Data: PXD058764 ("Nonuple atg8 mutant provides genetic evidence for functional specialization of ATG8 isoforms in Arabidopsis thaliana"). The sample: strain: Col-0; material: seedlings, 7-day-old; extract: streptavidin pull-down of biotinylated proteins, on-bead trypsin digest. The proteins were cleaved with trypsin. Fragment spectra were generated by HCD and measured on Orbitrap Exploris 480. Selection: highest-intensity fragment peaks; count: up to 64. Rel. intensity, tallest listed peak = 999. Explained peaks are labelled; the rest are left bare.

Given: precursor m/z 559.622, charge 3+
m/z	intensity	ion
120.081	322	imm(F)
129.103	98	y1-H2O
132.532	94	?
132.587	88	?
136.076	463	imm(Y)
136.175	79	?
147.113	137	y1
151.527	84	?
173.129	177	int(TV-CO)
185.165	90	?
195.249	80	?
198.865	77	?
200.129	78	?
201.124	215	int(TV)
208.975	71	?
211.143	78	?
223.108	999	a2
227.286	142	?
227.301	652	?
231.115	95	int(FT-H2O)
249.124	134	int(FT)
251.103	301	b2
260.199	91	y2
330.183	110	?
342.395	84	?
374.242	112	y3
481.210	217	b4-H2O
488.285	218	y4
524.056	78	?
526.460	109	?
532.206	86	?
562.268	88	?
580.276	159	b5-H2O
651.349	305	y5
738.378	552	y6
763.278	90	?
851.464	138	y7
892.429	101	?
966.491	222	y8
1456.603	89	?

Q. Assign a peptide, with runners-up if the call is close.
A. SYFTVLDLSYNNLK, probability 0.99

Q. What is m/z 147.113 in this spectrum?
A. At m/z 147.113: y1, corresponding to the last residue (K), charge 1+.

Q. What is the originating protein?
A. Leucine-rich repeat (LRR) family protein (At3g20820, Q9LT39), residues 294 to 307; it is shared, with other genes numbering 1.

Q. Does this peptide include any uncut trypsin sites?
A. No missed cleavages.

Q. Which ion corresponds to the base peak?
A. The peak at m/z 223.108 belongs to a2, i.e. the first 2 residues (SY), charge 1+, minus CO.